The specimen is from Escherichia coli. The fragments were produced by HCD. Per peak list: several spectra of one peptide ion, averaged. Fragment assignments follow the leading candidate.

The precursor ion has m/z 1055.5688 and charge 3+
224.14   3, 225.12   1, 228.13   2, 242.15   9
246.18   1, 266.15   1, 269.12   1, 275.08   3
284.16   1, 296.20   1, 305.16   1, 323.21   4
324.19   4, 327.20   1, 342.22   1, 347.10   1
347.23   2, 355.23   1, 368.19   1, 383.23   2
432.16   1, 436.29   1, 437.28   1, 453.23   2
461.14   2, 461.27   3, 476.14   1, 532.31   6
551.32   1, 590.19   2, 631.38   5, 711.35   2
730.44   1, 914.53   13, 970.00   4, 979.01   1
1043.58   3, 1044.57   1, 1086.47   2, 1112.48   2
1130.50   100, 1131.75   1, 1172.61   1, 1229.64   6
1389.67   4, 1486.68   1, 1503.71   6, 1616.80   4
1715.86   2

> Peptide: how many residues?
The peptide is 29 residues long.

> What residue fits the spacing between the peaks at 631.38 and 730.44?
The two peaks differ by 99.06; this matches valine (V), residue mass 99.07.

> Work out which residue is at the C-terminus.
Lysine (K)

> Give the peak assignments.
[(246.18, "y2"), (347.23, "y3"), (461.27, "y4"), (532.31, "y5"), (631.38, "y6"), (730.44, "y7"), (914.53, "y9"), (1043.58, "y10"), (1172.61, "y11"), (1229.64, "y12"), (1389.67, "y13"), (1503.71, "y14"), (1616.80, "y15"), (1715.86, "y16"), (979.01, "y18²⁺"), (1486.68, "y14-NH3"), (970.00, "y18-H2O²⁺"), (266.15, "int PSV-H2O"), (284.16, "int PSV"), (327.20, "int VLN"), (347.10, "int C(+57.02)GE"), (383.23, "int PSVV"), (461.14, "int NC(+57.02)GE"), (476.14, "int C(+57.02)GEE"), (1044.57, "y10 13C")]

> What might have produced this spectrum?
VALRAMEAPLRQIVLNC(+57.02)GEEPSVVANTVK
Certainty: very high, 99%

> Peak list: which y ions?
y2, y3, y4, y5, y6, y7, y9, y10, y11, y12, y13, y14, y15, y16 and y18.

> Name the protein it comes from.
Chaperonin GroEL (groEL, P0A6F5), residues 442 to 470.